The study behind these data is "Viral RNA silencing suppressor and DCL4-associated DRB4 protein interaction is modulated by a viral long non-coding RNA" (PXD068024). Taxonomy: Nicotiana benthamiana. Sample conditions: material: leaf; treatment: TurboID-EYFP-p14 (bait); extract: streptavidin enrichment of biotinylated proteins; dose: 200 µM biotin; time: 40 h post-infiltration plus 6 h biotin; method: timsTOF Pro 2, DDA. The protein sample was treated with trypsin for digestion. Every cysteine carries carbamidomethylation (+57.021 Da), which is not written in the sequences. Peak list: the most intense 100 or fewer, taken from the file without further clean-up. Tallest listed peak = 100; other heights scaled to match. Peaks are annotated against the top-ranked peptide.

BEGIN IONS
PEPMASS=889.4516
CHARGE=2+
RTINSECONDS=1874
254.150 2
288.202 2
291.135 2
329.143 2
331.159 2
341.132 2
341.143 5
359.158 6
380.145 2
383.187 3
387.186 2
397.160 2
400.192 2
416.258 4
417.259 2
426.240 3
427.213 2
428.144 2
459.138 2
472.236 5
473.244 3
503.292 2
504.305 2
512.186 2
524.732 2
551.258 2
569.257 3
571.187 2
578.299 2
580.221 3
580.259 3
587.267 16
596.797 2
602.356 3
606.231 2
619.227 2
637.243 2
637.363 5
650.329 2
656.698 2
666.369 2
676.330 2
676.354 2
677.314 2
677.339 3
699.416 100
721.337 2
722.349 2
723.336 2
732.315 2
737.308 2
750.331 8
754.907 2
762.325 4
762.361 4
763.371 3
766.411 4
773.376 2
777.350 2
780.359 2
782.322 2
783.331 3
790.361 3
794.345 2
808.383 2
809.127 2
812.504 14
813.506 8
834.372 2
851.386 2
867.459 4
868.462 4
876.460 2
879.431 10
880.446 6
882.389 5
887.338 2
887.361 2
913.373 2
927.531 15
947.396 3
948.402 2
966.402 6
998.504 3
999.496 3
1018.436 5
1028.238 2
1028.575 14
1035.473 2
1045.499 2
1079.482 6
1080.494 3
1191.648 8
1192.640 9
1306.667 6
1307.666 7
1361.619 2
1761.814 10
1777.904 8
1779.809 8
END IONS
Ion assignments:
mz,ion
288.202,y2
416.258,y3
503.292,y4
602.356,y5
699.416,y6
812.504,y7
927.531,y8
1028.575,y9
1191.648,y10
1306.667,y11
359.158,b4
472.236,b5
587.267,b6
750.331,b7
851.386,b8
966.402,b9
1079.482,b10
341.143,b4-H2O
569.257,b6-H2O
732.315,b7-H2O
331.159,a4
880.446,p-H2O++
1777.904,p
380.145,int(DYT)
387.186,int(ASLD)
417.259,y3 isotope
473.244,b5 isotope
813.506,y7 isotope
1080.494,b10 isotope
1307.666,y11 isotope
Potential peptides:
1. AEASLDYTDIPVSQIR - 0.99
Modifications: none | Calculated monoisotopic mass: 1776.8894 Da | Precursor error: -0.4 ppm | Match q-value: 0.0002 | Observed mass: 1776.889 Da | Order not shown by the fragments: A1-S4, I15-R16
Apparently also in the isolation window: TTSETDFMTEYVVTR (2+), giving y5 637.363, y6 766.411, b7 782.322, y7 867.459, y8 998.504